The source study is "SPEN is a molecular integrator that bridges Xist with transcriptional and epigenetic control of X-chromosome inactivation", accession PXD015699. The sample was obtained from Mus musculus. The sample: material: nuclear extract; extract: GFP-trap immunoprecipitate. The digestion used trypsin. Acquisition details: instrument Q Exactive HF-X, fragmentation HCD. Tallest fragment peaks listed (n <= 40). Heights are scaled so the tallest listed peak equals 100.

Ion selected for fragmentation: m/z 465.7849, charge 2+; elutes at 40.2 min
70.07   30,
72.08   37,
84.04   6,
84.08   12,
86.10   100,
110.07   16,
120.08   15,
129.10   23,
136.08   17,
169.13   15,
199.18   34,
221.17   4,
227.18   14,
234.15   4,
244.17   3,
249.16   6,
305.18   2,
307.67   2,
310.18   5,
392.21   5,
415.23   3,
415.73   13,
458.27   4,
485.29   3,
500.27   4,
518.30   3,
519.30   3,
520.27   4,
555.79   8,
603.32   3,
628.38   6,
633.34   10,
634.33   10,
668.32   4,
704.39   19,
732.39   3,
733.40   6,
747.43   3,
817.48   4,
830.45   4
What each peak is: 234.15 -> y2; 305.18 -> y3; 392.21 -> y4; 520.27 -> y5; 704.39 -> y7; 817.48 -> y8; 227.18 -> b2; 129.10 -> y1-H2O; 199.18 -> a2; 84.04 -> immonium Q-NH3; 84.08 -> immonium K-NH3; 86.10 -> immonium L/I
Likeliest peptide: LLALQSASK (confidence 99%)
Modifications: none
Calculated mass: 929.5546 Da
Mass error: +0.7 ppm
Share of listed intensity explained: 49%
Bond coverage: 6 of 8
Source protein: Zinc finger, C3H1-type containing (Zfc3h1, B2RT41)